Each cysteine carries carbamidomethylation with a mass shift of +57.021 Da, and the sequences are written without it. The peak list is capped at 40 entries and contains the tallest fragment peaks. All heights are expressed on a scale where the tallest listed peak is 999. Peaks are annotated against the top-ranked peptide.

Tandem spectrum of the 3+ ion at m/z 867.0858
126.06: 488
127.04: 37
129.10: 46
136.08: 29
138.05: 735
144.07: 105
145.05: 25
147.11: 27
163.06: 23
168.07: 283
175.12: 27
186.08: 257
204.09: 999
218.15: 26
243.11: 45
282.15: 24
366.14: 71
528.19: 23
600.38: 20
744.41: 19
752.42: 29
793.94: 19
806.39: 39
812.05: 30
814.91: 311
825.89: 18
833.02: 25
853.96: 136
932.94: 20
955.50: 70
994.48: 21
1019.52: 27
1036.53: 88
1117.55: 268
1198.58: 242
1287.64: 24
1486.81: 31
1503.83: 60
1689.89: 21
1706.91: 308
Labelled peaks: none made
Candidate peptides: none found
Precursor neutral mass: 2598.236 Da

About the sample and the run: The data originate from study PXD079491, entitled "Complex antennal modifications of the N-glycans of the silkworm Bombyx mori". Sample from Bombyx mori. Recorded for this sample: extract: HILIC glycopeptide enrichment, trypsin in-solution digest. Proteolysis was carried out with trypsin. Spectra from Q Exactive HF, fragmentation method HCD.